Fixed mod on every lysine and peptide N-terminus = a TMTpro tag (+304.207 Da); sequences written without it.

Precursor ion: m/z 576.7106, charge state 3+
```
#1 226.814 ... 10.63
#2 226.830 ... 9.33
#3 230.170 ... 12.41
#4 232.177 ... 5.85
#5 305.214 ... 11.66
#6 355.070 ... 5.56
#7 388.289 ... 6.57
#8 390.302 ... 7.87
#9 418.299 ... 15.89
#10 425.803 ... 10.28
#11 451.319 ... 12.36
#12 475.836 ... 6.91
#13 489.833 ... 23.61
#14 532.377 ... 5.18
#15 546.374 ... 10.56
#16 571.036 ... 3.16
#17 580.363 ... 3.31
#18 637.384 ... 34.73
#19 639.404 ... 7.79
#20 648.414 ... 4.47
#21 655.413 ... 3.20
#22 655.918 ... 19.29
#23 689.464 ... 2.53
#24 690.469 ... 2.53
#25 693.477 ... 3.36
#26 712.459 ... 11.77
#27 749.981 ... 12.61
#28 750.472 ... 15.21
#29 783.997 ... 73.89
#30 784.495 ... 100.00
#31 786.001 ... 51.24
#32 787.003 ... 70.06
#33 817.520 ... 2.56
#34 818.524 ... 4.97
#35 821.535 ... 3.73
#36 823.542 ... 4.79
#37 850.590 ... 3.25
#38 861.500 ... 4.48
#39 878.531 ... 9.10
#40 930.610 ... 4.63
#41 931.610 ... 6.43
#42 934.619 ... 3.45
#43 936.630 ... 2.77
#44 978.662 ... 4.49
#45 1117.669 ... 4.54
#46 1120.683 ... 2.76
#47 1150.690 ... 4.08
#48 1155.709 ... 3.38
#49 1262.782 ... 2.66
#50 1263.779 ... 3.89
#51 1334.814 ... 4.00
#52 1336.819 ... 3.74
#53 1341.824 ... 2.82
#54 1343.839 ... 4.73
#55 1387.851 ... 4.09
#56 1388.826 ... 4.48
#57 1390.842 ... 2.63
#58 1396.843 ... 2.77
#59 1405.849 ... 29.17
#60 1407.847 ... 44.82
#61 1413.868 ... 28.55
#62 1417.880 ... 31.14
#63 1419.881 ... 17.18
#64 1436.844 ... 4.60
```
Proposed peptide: LKQIGEK
Confidence: fair, 75%
Alternatives: LKQLGEK, speculative, 25%
Neutral mass: 1727.110 Da
Matched peaks under the best match: y1 +K = 451.319 | y2 +E = 580.363 | y3 +G = 637.384 | y4 +I = 750.472 | y5 +Q = 878.531 | y6++ +K = 655.918 | b1 +L = 418.299 | b2++ +K = 425.803 | b3 +Q = 978.662 | b3++ = 489.833 | b4++ +I = 546.374 | b6++ +GE = 639.404 | y5-NH3 = 861.500 | a1 = 390.302 | precursor-NH3+++ = 571.036 | tag ion = 305.214

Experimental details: The sample was sourced from Bdellovibrio bacteriovorus HD100. The proteins were cleaved with trypsin. Source instrument: Orbitrap Fusion Lumos.